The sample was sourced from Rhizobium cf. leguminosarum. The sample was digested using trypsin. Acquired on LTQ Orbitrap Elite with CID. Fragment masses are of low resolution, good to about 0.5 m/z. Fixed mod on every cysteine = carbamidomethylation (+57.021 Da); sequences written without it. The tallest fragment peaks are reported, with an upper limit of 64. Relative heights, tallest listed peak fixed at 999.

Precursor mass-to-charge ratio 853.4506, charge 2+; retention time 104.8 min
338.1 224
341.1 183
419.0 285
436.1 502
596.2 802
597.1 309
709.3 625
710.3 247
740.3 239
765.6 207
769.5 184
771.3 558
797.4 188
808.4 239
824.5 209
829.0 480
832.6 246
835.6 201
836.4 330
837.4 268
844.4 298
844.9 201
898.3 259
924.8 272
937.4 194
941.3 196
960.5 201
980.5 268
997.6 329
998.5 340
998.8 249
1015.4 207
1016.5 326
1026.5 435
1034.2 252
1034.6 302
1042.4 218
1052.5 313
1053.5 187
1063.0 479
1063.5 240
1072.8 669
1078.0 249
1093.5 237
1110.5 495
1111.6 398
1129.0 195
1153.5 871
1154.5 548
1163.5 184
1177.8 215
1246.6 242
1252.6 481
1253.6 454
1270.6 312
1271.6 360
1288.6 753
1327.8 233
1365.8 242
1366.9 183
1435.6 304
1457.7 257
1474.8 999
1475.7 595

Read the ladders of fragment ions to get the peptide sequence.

Neutral mass 1704.887 Da (precursor m/z 853.4506, 2+).

Series: y; read from: C-terminus; start: water plus a proton (19.018):
y 436.1: +417.1 = a stretch of undetermined residues
y 596.2: +160.1 = C(+57.02)
y 709.3: +113.1 = L/I
y 808.4: +99.1 = V
y 937.4: +129.0 = E
y 1052.5: +115.1 = D
y 1153.5: +101.0 = T
y 1252.6: +99.1 = V
MH+ exceeds the last y ion by 453.3, corresponding to a stretch of undetermined residues

b series (read from the N-terminus; start 1.007, a proton):
b 341.1: +340.1 = a stretch of undetermined residues
b 769.5: +428.4 = a stretch of undetermined residues
b 997.6: +228.1 = a gap that could be D + L/I, or E + V, or M + P, or N + N
b 1110.5: +112.9 = L/I
b 1270.6: +160.1 = C(+57.02)
b 1327.8: +57.2 = G
b 1474.8: +147.0 = F
From the end of the b ladder to the whole peptide (MH+, less water): 213.1 = a gap that could be G + R, or N + V

From b 341.1, y 1252.6 and the neutral mass: 113.2 = L/I

The steps fix [340.1 Da]LVTDEVLCGF[213.1 Da], where a mass stands for residues that they leave open. L = Leu or Ile.

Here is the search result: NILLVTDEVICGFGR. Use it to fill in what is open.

NIL weighs 340.211, for the gap of 340.1.
GR weighs 213.123, for the gap of 213.1.
The peptide's calculated mass is 1704.887 Da.

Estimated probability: 99%
Ions assigned: 436.1 -> y4, 596.2 -> y5 +C, 709.3 -> y6 +I, 808.4 -> y7 +V, 937.4 -> y8 +E, 1052.5 -> y9 +D, 1153.5 -> y10 +T, 1252.6 -> y11 +V, 341.1 -> b3 +NIL, 769.5 -> b7, 997.6 -> b9 +EV, 1110.5 -> b10 +I, 1270.6 -> b11 +C, 1327.8 -> b12 +G, 1474.8 -> b13 +F, 980.5 -> b9-NH3, 1457.7 -> b13-NH3, 844.4 -> precursor-H2O++, 597.1 -> y5 isotope, 710.3 -> y6 isotope, 1053.5 -> y9 isotope, 1111.6 -> b10 isotope, 1154.5 -> y10 isotope, 1253.6 -> y11 isotope, 1475.7 -> b13 isotope